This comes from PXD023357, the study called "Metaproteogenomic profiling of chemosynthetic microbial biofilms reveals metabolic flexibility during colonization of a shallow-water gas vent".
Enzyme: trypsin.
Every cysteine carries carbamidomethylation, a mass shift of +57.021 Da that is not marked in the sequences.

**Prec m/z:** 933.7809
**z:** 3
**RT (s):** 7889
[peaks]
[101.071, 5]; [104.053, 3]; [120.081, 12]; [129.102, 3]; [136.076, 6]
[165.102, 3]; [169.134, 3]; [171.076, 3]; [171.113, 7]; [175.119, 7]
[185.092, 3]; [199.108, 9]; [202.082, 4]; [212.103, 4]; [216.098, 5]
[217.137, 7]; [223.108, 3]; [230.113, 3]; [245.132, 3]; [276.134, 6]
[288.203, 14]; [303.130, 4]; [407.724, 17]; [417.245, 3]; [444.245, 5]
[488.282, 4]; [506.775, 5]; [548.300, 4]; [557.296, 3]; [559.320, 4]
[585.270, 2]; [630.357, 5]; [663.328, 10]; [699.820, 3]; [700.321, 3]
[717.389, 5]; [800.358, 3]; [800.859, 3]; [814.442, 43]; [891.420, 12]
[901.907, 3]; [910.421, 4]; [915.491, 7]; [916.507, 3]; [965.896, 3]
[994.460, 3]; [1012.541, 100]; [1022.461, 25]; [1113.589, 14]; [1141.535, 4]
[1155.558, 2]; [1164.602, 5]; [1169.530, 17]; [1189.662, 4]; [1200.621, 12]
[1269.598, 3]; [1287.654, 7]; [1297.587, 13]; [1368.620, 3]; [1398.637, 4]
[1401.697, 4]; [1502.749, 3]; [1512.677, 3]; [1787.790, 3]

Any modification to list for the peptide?
Yes. On the peptide: oxidation on P16.

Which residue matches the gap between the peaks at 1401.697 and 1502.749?
The distance between the peaks is 101.052, which fits the residue mass of threonine (T), 101.048.

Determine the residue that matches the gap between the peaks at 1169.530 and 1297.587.
Peak-to-peak difference 128.057; matches glutamine (Q), residue mass 128.059.

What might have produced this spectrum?
IMFRDPMMFQTNSATP[Oxidation]TPSAAAEIR
Estimated probability: 99%

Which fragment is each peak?
imm(Q) = 101.071, imm(M) = 104.053, imm(F) = 120.081, int TP-CO = 171.113, y1 = 175.119, int PS = 185.092, int TP = 199.108, int NS = 202.082, int QT-H2O = 212.103, int TN = 216.098, a2 = 217.137, int QT = 230.113, b2 = 245.132, int FQ = 276.134, y2 = 288.203, int TNS = 303.130, y8 2+ = 407.724, y3 = 417.245, y4 = 488.282, b4 = 548.300, y5 = 559.320, b9 2+ = 585.270, y6 = 630.357, b5 = 663.328, b11 2+ = 699.820, b11 2+ M+1 = 700.321, y7 = 717.389, b13 2+ = 800.358, b13 2+ M+1 = 800.859, y8 = 814.442, b7 = 891.420, y9 = 915.491, b8 = 1022.461, a9 = 1141.535, b9 = 1169.530, y12 = 1200.621, y23-NH3 2+ = 1269.598, y13 = 1287.654, b10 = 1297.587, b11 = 1398.637, y14 = 1401.697, y15 = 1502.749, b12 = 1512.677

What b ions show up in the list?
b2, b4, b5, b7, b8, b9, b10, b11, b12 and b13.